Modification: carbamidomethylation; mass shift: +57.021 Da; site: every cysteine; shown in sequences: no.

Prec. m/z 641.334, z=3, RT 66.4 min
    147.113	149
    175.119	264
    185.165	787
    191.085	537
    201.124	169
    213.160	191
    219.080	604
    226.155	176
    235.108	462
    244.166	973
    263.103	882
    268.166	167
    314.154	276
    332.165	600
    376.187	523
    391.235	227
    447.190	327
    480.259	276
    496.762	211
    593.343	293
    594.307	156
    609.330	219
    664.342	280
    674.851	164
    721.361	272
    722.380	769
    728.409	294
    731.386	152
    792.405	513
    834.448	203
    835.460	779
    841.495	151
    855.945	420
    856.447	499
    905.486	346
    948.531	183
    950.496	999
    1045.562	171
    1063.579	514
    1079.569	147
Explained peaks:
ion	m/z
y1	147.113
b3	376.187
b6	731.386
a2	201.124
Candidates, best first:
* IDFLLEVCSRSINVEK	low
* GSPEVPPGGAKDGKGVEDPK at M+1	very low
Another sequence also explains some of the peaks.
Neutral mass: 1920.980 Da

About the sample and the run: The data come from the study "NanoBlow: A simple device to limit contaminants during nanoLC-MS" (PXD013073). Derived from Mus musculus. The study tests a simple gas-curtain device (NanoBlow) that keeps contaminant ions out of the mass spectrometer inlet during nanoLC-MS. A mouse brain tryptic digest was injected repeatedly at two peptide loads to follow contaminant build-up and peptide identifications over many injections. Sample conditions: material: brain tryptic digest; dose: 100 ng peptide injected. The enzyme used for digestion was trypsin. Tandem mass spectra were obtained on Q Exactive by means of HCD fragmentation.